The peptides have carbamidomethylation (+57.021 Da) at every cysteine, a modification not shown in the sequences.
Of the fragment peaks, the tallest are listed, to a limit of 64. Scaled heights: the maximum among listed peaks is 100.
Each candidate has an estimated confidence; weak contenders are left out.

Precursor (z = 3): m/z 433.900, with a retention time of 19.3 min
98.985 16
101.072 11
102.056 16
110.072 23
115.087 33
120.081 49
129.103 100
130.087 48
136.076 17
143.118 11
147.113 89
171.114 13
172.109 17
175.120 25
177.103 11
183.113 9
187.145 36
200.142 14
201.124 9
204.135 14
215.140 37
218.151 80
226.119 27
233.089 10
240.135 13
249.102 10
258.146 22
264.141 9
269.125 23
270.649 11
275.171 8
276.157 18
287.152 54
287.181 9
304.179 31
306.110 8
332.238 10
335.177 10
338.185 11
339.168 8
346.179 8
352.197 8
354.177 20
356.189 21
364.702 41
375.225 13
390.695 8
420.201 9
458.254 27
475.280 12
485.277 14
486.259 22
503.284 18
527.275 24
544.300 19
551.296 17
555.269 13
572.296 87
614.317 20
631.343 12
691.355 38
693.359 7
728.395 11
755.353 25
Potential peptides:
1. FRPGNPQQVEK 99%
Share of listed intensity explained: 58% | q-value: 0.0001
Fragment assignments:
imm. Q	101.07
imm. E	102.06
imm. F	120.08
y1-H2O	129.10
y1-NH3	130.09
y1	147.11
int PQ	226.12
y2-H2O	258.15
int PGN	269.13
y2	276.16
b2-NH3	287.15
b2	304.18
b6(2+)	335.18
int PQQ	354.18
y6-NH3(2+)	356.19
y6(2+)	364.70
y3	375.23
b7-NH3(2+)	390.70
b4	458.25
y4-H2O	485.28
y4-NH3	486.26
y4	503.28
a5	544.30
b5-NH3	555.27
b5	572.30
y5-NH3	614.32
y5	631.34
y6	728.40

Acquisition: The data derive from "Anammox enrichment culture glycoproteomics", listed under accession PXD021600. Organisms in this study: Candidatus Kuenenia stuttgartensis and Candidatus Brocadia sapporoensis. Sample conditions: material: enrichment culture biomass. Protein digestion was performed with trypsin. The instrument in this experiment was Q Exactive; ions were fragmented by HCD.